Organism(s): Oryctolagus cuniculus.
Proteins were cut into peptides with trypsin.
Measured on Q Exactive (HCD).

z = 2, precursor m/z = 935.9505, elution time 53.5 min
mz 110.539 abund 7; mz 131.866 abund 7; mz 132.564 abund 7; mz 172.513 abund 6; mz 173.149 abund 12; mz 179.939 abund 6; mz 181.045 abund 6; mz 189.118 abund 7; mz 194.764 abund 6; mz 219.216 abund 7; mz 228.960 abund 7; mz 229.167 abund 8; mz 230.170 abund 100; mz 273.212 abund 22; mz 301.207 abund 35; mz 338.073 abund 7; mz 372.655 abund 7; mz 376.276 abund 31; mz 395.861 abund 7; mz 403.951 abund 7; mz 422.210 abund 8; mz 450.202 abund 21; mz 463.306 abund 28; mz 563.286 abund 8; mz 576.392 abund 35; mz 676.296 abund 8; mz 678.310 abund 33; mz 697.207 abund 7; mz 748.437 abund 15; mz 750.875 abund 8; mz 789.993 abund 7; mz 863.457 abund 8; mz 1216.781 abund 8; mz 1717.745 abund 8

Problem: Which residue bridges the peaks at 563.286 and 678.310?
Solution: The residue matching the gap of 115.024 is aspartate (D), residue mass 115.027.

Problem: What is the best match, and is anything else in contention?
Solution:
* [TMT6plex]-AC[Methylthio]IDSNEDGDLSK[TMT6plex] 99%

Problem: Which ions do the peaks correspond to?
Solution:
- y1 +K[TMT6plex], 376.276
- y2 +S, 463.306
- y3 +L, 576.392
- y5 +GD, 748.437
- y6 +D, 863.457
- b1 +[TMT6plex]-A, 301.207
- b2 +C[Methylthio], 450.202
- b3 +I, 563.286
- b4 +D, 678.310
- a1, 273.212
- a2, 422.210
- whole tag, 230.170

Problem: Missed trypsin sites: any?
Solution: The peptide contains none.

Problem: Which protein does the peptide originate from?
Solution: Tripeptidyl-peptidase 2 (TPP2, G1T748), residues 208 to 220.

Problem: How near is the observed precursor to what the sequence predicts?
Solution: Error in ppm: +0.6 (calculated m/z 935.9500).

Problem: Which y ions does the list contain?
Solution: y1, y2, y3, y5 and y6.